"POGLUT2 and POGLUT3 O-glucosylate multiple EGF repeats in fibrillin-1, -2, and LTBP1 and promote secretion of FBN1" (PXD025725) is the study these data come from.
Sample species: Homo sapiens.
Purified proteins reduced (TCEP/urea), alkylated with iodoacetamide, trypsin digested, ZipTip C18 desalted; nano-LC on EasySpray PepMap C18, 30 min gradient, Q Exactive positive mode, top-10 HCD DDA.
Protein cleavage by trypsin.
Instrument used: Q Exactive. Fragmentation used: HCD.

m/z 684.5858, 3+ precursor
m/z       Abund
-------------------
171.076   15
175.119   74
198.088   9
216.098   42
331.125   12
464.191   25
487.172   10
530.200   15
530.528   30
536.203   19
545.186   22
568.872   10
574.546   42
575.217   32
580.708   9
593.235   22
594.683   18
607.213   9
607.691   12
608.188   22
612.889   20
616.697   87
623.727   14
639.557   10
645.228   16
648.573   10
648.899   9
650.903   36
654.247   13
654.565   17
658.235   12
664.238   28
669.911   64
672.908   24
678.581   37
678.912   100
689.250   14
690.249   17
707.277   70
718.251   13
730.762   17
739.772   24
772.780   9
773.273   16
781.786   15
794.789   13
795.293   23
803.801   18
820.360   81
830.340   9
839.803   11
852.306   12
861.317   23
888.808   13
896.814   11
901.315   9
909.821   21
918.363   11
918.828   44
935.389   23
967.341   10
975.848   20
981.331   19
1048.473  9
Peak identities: 175.119 is y1, 464.191 is y3, 593.235 is y4, 707.277 is y5, 820.360 is y6, 487.172 is y7(2+), 623.727 is y9(2+), 689.250 is y10(2+), 739.772 is y11(2+), 803.801 is y12(2+), 861.317 is y13(2+), 574.546 is y13(3+), 918.828 is y14(2+), 612.889 is y14(3+), 975.848 is y15(2+), 650.903 is y15(3+), 216.098 is b2, 331.125 is b3, 690.249 is y5-NH3, 730.762 is y11-H2O(2+), 794.789 is y12-H2O(2+), 795.293 is y12-NH3(2+), 852.306 is y13-H2O(2+), 909.821 is y14-H2O(2+), 967.341 is y15-NH3(2+), 198.088 is b2-H2O, 658.235 is b6-NH3, 678.581 is parent-H2O(3+), 678.912 is parent-NH3(3+)
Candidate sequences:
1. TNDDQTMC[Carbamidomethyl]LDINEC[Carbamidomethyl]ER with a calcium ion in place of two protons (+37.947 Da) (unlocalised) (90%)
Protein: Fibrillin-1 (FBN1, P35555)
Taxon: Homo sapiens